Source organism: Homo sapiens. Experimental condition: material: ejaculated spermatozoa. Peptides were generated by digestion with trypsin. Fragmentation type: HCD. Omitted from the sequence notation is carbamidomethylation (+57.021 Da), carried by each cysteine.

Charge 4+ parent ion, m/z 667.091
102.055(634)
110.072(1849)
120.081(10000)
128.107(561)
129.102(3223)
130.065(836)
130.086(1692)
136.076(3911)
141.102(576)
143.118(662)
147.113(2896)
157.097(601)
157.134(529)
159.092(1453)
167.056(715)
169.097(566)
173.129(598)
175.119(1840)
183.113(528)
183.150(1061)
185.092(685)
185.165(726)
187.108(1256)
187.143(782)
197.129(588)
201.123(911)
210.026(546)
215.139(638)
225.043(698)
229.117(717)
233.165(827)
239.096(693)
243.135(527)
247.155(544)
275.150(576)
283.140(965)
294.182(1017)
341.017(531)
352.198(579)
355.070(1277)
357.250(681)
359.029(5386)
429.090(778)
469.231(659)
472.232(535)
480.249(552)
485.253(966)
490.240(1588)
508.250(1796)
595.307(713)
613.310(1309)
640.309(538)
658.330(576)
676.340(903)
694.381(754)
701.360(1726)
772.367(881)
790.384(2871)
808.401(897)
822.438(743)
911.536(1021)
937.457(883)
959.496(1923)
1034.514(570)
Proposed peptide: (+42.01)-LHGGTPANFLDVGGGATVHQVTEAFK
Assignment confidence: very high
Other contenders: none close
Backbone bonds with an ion: 13 of 25
Neutral mass: 2664.335 Da
Explained peaks:
147.113  y1+
294.182  y2+
183.113  y3++
595.307  y5+
694.381  y6+
822.438  y7+
959.496  y8+
480.249  y8++
701.360  y14++
808.401  y16++
508.250  b5+
676.340  b7+
790.384  b8+
937.457  b9+
469.231  b9++
129.102  y1-H2O+
130.086  y1-NH3+
275.150  b2-H2O+
490.240  b5-H2O+
658.330  b7-H2O+
772.367  b8-H2O+
128.107  a1+
141.102  int(PA-CO)
157.097  int(VG)
169.097  int(PA)
173.129  int(TV-CO)
201.123  int(TV)
229.117  int(LD)
283.140  int(PAN)
102.055  E immonium
110.072  H immonium
120.081  F immonium